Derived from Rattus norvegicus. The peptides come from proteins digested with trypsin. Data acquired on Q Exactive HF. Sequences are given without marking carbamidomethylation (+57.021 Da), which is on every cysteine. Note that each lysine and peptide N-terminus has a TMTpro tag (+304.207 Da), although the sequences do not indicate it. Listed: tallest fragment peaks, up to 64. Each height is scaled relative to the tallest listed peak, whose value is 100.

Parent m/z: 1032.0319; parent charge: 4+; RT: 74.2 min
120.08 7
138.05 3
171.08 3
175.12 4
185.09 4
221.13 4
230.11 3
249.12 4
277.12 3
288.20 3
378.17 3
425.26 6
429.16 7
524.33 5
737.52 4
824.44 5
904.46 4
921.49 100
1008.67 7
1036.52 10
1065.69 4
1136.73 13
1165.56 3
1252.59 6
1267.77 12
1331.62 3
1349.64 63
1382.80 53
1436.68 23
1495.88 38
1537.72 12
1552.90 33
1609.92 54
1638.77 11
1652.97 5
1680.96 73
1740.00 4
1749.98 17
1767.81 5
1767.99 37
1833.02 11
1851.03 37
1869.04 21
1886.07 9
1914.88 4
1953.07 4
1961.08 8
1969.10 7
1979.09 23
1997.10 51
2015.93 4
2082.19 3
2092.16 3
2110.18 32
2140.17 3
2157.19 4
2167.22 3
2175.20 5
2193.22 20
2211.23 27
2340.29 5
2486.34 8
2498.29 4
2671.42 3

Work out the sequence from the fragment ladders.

The precursor ion (m/z 1032.0319, charge 4+) has a neutral mass of 4124.098 Da.

y series, read from the C-terminus, beginning at water plus a proton (19.018):
y1 175.12: +156.10 = R
y2 288.20: +113.08 = L/I
y3 425.26: +137.06 = H
y4 524.33: +99.07 = V
y ion 824.44: +300.11 = a gap (could be H + Y, or N + W, in either order)
y ion 921.49: +97.05 = P
y ion 1036.52: +115.03 = D
y ion 1165.56: +129.04 = E
y ion 1252.59: +87.03 = S
y ion 1349.64: +97.05 = P
y ion 1436.68: +87.04 = S
y ion 1537.72: +101.04 = T
y ion 1638.77: +101.05 = T
y ion 1767.81: +129.04 = E
y ion 1914.88: +147.07 = F
y ion 2015.93: +101.05 = T
Final y -> MH+: 2109.18 = unidentified residues

The b-ion series, read from the N-terminus, with a start of 1.007 (one proton):
b1 737.52: +736.51 = K(+304.21) with the terminal +304.21
b ion 1008.67: +271.15 = unidentified residues
b ion 1065.69: +57.02 = G
b ion 1136.73: +71.04 = A
b ion 1267.77: +131.04 = M
b ion 1382.80: +115.03 = D
b ion 1495.88: +113.08 = L/I
b ion 1552.90: +57.02 = G
b ion 1609.92: +57.02 = G
b ion 1680.96: +71.04 = A
b ion 1767.99: +87.03 = S
b ion 1869.04: +101.05 = T
b ion 1997.10: +128.06 = Q
b ion 2110.18: +113.08 = L/I
b ion 2211.23: +101.05 = T

Sequence with mass gaps: K<gap 271.15>GAMDLGGASTQLTFETTSPSEDP<gap 300.11>VHLR. Leu and Ile weigh the same, so both are written L.

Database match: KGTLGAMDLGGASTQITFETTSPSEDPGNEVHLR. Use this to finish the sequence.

271.15: GTL, 271.153 by calculation
300.11: GNE, 300.107 by calculation
The peptide's calculated mass is 4124.098 Da.

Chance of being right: 0.99
Identified fragments: {"y1": 175.12, "y2": 288.20, "y3": 425.26, "y4": 524.33, "y7": 824.44, "y8": 921.49, "y9": 1036.52, "y10": 1165.56, "y11": 1252.59, "y12": 1349.64, "y13": 1436.68, "y14": 1537.72, "y15": 1638.77, "y16": 1767.81, "y17": 1914.88, "y18": 2015.93, "b1": 737.52, "b4": 1008.67, "b5": 1065.69, "b6": 1136.73, "b7": 1267.77, "b8": 1382.80, "b9": 1495.88, "b10": 1552.90, "b11": 1609.92, "b12": 1680.96, "b13": 1767.99, "b14": 1869.04, "b15": 1997.10, "b16": 2110.18, "b17": 2211.23, "y8-NH3": 904.46, "y12-H2O": 1331.62, "b13-H2O": 1749.98, "b14-H2O": 1851.03, "b15-H2O": 1979.09, "b16-H2O": 2092.16, "b17-H2O": 2193.22, "b18-H2O": 2340.29, "b21-H2O": 2671.42, "a12": 1652.97, "a13": 1740.00, "a15": 1969.10, "a16": 2082.19, "internal-SP": 185.09, "internal-TF-CO": 221.13, "internal-TQ": 230.11, "internal-TF": 249.12, "internal-FE": 277.12, "internal-TFE": 378.17, "internal-PSED": 429.16, "immonium F": 120.08}